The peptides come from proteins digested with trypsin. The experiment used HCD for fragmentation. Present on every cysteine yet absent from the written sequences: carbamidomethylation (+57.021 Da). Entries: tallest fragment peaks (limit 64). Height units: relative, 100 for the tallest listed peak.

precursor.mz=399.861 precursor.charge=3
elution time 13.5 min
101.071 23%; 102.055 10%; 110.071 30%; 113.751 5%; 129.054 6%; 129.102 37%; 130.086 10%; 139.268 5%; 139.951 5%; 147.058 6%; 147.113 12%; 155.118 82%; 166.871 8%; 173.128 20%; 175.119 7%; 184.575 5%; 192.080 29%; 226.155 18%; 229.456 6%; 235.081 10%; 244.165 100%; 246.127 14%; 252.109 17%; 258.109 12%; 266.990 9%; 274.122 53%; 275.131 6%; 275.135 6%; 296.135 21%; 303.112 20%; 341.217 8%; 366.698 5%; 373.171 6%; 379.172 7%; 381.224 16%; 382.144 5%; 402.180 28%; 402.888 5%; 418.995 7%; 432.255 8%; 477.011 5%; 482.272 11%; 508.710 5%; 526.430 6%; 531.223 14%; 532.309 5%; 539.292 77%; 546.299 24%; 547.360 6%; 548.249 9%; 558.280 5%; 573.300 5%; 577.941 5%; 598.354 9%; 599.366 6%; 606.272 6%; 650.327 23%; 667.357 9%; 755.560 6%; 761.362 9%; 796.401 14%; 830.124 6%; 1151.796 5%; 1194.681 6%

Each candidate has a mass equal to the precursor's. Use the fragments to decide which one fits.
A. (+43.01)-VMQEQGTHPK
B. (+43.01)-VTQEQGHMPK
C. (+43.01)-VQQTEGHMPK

Select A ((+43.01)-VMQEQGTHPK). The number of matched b and y ions is 10 for A, 2 for B and 2 for C.

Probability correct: 99%
Assigned peaks: 244.165 is y2+, 539.292 is y5+, 274.122 is b2+, 129.102 is y1-H2O+, 110.071 is imm. H, 402.180 is b3+, 650.327 is y6-NH3+, 101.071 is imm. Q, 296.135 is int. GTH, 226.155 is y2-H2O+, 381.224 is y3+, 796.401 is y7+, 246.127 is a2+, 531.223 is b4+, 258.109 is int. QE, 147.113 is y1+, 482.272 is y4+, 102.055 is imm. E, 130.086 is y1-NH3+, 667.357 is y6+